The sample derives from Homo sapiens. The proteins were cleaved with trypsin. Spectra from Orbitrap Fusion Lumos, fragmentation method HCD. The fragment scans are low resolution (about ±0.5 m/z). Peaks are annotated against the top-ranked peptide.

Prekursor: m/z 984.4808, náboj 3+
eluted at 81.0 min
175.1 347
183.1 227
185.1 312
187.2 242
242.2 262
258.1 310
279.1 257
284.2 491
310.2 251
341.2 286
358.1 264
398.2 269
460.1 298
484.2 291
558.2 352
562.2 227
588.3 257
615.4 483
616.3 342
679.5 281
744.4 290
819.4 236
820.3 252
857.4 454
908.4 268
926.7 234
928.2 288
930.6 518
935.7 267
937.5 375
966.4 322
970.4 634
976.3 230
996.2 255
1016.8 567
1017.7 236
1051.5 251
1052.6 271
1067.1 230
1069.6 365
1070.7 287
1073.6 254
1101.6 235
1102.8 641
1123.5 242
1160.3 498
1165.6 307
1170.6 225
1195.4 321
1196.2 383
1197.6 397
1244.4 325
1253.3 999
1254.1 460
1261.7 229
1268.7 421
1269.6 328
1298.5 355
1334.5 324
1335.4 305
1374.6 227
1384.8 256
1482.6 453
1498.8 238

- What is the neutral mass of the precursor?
  2950.421 Da = 3 × (m/z − 1.00728).

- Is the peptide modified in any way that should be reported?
  Modifications to report: none.

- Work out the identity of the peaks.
  558.2 y6 | 615.4 y7 +G | 744.4 y8 +E | 857.4 y9 +L | 970.4 y10 +L | 1069.6 y11 +V | 1197.6 y12 +K | 1268.7 y13 +A | 1498.8 y15 +DD | 930.6 y18^2 +FDV | 1016.8 y20^2 +GD | 1102.8 y22^2 +GD | 1160.3 y23^2 +D | 1195.4 y24^2 +A | 1253.3 y25^2 +D | 1334.5 y26^2 +Y | 284.2 b3 +LGI | 562.2 b5 +YD | 1051.5 y11-H2O | 1052.6 y11-NH3 | 1070.7 y11 13C | 1269.6 y13 13C

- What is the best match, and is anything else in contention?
  LGIYDADGDGDFDVDDAKVLLEGPSGVAK
Estimated probability: 0.99